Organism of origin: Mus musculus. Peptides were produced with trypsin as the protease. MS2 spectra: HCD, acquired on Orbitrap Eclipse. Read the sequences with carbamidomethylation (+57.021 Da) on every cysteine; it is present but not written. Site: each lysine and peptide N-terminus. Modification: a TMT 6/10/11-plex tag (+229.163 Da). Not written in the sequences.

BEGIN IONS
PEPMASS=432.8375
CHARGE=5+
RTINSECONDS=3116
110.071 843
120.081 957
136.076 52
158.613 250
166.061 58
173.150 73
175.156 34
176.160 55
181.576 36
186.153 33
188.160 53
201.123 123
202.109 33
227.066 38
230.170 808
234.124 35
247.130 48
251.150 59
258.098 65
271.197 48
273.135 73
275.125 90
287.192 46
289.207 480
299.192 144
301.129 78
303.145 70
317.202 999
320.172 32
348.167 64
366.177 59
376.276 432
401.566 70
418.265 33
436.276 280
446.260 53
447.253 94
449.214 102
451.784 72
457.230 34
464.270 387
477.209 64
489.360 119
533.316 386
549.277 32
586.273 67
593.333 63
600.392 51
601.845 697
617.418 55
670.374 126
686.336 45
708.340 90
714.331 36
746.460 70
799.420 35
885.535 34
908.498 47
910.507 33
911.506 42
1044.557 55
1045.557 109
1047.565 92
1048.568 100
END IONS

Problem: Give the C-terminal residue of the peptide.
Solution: The residue is lysine (K).

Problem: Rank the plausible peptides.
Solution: SFEDIHHYREQIK
Posterior probability: 0.99

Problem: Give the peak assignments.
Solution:
376.276 → y1
489.360 → y2
617.418 → y3
746.460 → y4
451.784 → y5²⁺
533.316 → y6²⁺
601.845 → y7²⁺
401.566 → y7³⁺
670.374 → y8²⁺
447.253 → y8³⁺
317.202 → b1
464.270 → b2
708.340 → b4
600.392 → y3-NH3
885.535 → y5-NH3
593.333 → y7-NH3²⁺
446.260 → b2-H2O
289.207 → a1
436.276 → a2
247.130 → internal HH-CO
251.150 → internal IH
273.135 → internal HY-CO
275.125 → internal HH
301.129 → internal HY
320.172 → internal YR
366.177 → internal DIH
449.214 → internal YRE
457.230 → internal HYR
586.273 → internal HYRE
110.071 → imm(H)
120.081 → imm(F)
136.076 → imm(Y)
230.170 → whole tag

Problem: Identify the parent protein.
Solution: GTPase KRas (Kras, P32883), residues 89 to 101.

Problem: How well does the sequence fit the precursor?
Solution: Against the calculated m/z of 432.8379, the error is -0.8 ppm.

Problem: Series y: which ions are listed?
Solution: y1, y2, y3, y4, y5, y6, y7 and y8.